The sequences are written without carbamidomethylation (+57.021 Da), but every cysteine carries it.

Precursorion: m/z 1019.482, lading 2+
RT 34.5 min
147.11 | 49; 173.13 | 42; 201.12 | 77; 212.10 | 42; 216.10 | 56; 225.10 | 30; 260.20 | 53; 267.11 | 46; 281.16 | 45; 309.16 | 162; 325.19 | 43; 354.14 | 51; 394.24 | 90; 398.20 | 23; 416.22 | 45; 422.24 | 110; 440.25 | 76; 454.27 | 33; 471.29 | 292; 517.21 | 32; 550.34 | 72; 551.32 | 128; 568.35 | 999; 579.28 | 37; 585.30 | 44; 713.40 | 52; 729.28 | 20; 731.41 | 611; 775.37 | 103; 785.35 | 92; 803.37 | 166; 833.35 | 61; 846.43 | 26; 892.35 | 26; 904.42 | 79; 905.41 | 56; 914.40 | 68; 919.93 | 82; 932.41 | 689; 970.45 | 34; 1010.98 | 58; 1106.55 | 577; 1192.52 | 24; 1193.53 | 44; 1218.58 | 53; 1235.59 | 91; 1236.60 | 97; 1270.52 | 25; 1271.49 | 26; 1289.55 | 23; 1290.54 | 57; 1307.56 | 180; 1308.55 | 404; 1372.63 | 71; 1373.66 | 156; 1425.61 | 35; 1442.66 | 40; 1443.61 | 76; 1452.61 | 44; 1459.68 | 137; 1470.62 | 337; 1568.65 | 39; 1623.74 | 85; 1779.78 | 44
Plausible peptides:
1) VTSQYSHEPYDYPPNIK [almost certain, 99%]
Modified residues: none
Elemental formula: C93H132N22O30
Calculated monoisotopic mass: 2036.9480 Da
Explained intensity: 78%
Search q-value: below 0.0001
Protein match: BAR domain-containing protein (SMACR_12585, A0A8S9A0N5)
Species: Sordaria macrospora
Peptide ends: one end was not made by the enzyme
Stretches of unproven order: V1-T2, S3-Q4, P9-Y10, P14-N15
Ions assigned: [(147.11, "y1 +K"), (260.20, "y2 +I"), (471.29, "y4 +PN"), (568.35, "y5 +P"), (731.41, "y6 +Y"), (846.43, "y7 +D"), (1106.55, "y9 +PY"), (1235.59, "y10 +E"), (1372.63, "y11 +H"), (1459.68, "y12 +S"), (201.12, "b2 +VT"), (416.22, "b4 +SQ"), (579.28, "b5 +Y"), (803.37, "b7 +SH"), (932.41, "b8 +E"), (1192.52, "b10 +PY"), (1307.56, "b11 +D"), (1470.62, "b12 +Y"), (454.27, "y4-NH3"), (551.32, "y5-NH3"), (1218.58, "y10-NH3"), (1442.66, "y12-NH3"), (398.20, "b4-H2O"), (785.35, "b7-H2O"), (914.40, "b8-H2O"), (1289.55, "b11-H2O"), (1290.54, "b11-NH3"), (1452.61, "b12-H2O"), (173.13, "a2"), (775.37, "a7"), (1010.98, "prec-NH3²⁺"), (212.10, "internal PN"), (216.10, "internal SQ"), (225.10, "internal SH"), (267.11, "internal HE"), (309.16, "internal PPN"), (325.19, "internal PNI"), (354.14, "internal SHE"), (422.24, "internal PPNI"), (517.21, "internal YSHE"), (1236.60, "y10 M+1")]

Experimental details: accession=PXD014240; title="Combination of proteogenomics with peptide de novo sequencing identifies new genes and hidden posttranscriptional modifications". Sample origin: Sordaria macrospora. Recorded for this sample: strain: R19027 (wild type); genotype: wild type; genome: PRJNA391581; material: mycelium; time: 7 days; medium: BMM liquid medium; method: trypsin digestion, pH 8. The protease used was trypsin.